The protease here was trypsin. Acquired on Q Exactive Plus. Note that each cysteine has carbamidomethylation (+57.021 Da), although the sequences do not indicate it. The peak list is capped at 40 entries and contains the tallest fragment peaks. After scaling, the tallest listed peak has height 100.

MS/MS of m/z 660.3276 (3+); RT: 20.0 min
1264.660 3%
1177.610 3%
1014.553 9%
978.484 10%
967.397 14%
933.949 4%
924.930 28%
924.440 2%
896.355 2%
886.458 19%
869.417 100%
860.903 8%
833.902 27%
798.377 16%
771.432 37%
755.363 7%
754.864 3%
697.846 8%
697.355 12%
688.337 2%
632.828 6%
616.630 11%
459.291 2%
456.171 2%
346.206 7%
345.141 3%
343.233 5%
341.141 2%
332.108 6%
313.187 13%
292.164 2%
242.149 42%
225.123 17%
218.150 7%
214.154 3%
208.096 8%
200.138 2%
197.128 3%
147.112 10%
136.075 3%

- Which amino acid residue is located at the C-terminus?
  It is lysine (K).

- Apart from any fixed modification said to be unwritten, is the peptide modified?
  No modifications to list.

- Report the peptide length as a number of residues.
  18 residues.

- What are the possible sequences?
  1) LQAASDESYKDPTNLQAK (prob. 0.99)

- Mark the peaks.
  y1 (147.11); y2 (218.15); y3 (346.21); y4 (459.29); y7 (771.43); y8 (886.46); y9 (1014.55); y10 (1177.61); y11 (1264.66); y11 2+ (632.83); y12 2+ (697.36); y13 2+ (754.86); y14 2+ (798.38); y15 2+ (833.90); y16 2+ (869.42); b2 (242.15); b3 (313.19); y2-H2O (200.14); y12-H2O 2+ (688.34); y16-NH3 2+ (860.90); y17-H2O 2+ (924.44); y17-NH3 2+ (924.93); b2-NH3 (225.12); a2 (214.15); internal-YK (292.16); internal-SDE (332.11); internal-AASD (345.14); imm(Y) (136.08)

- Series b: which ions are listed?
  b2 and b3.

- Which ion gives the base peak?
  That peak, m/z 869.417, is y16 2+: the last 16 residues (AASDESYKDPTNLQAK), charge 2+.

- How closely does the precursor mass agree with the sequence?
  Taking 660.3287 as the calculated m/z, the error equals -1.7 ppm.